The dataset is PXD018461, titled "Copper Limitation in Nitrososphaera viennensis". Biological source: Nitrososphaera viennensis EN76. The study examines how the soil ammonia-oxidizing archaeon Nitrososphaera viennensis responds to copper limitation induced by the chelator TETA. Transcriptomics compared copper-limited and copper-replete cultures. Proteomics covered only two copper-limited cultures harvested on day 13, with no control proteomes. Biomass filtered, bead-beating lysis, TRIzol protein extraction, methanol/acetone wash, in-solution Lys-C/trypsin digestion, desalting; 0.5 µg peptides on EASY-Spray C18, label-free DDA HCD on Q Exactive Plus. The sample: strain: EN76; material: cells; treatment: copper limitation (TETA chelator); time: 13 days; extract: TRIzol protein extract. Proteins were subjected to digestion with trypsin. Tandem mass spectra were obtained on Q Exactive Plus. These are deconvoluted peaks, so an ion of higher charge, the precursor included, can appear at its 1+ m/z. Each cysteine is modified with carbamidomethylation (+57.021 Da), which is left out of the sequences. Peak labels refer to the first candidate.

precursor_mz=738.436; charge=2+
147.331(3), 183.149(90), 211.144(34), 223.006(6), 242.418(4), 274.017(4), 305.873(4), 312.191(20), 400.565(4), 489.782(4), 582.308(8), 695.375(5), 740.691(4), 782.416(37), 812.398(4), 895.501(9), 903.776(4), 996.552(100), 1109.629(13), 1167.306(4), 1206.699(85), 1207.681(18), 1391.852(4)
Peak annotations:
582.308 → y4+
782.416 → y6+ +SI
895.501 → y7+ +L
996.552 → y8+ +T
1109.629 → y9+ +I
1206.699 → y10+ +P
489.782 → y8-H2O++
183.149 → int. IP-CO
211.144 → int. IP
312.191 → int. PIT
Call: VGIPITLSILYMR
Match probability: 0.99
Modified residues: none
Elemental formula: C69H118N16O17S
Calculated mass: 1474.8582 Da
Explained intensity: 86%
Bond coverage: 6 of 12
Taxon: Nitrososphaera viennensis